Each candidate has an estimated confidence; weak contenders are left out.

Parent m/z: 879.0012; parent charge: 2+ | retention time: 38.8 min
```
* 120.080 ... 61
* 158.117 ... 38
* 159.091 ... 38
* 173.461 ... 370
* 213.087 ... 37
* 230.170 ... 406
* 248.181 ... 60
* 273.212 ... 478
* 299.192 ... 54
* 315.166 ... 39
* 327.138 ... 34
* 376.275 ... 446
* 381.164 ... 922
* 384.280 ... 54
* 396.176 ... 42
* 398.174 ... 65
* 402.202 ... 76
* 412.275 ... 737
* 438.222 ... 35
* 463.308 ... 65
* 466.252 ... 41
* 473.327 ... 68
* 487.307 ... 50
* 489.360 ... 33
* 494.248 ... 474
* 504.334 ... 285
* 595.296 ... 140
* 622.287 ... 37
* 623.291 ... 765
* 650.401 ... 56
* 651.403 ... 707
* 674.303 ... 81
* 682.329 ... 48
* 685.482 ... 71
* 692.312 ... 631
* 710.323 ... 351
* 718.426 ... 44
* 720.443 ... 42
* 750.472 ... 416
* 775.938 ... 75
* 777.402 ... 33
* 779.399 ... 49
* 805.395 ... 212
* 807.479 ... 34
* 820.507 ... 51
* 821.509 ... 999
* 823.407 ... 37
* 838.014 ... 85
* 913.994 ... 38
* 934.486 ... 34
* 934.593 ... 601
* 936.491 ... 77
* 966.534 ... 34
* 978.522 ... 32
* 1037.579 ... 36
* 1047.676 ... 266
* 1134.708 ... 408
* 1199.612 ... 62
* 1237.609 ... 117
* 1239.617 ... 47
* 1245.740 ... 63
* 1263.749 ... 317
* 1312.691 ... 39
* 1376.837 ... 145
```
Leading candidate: [TMT6plex]-C[Trioxidation]IESLIAVFQK[TMT6plex] - 90%
Mods: a TMT 6/10/11-plex tag on the N-terminus, trioxidation on C1 and a TMT 6/10/11-plex tag on K11
Calculated mass: 1755.9847 Da
Error: +1.8 ppm
Matched intensity: 72%
Bonds covered: 10 of 10
From protein: Protein S100-A11 (S100A11, P31949)
Protein positions: 13-23
Protein's organism: Homo sapiens
Precursor neutral mass: 1755.988 Da
Order taken from the database: none
Peak labels: 120.080 imm(F), 230.170 cleaved tag, 376.275 y1, 381.164 b1, 466.252 a2, 487.307 y2-NH3, 494.248 b2, 504.334 y2, 595.296 a3, 623.291 b3, 651.403 y3, 682.329 a4, 692.312 b4-H2O, 710.323 b4, 750.472 y4, 805.395 b5-H2O, 821.509 y5, 823.407 b5, 934.593 y6, 936.491 b6, 1047.676 y7, 1134.708 y8, 1245.740 y9-H2O, 1263.749 y9, 1376.837 y10

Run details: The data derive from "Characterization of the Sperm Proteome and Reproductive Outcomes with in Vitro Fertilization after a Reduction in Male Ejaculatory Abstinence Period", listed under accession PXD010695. The material is from Homo sapiens. Recorded for this sample: material: sperm from semen; clinical group: normal. enzyme=trypsin. Which instrument and fragmentation? Orbitrap Fusion and HCD.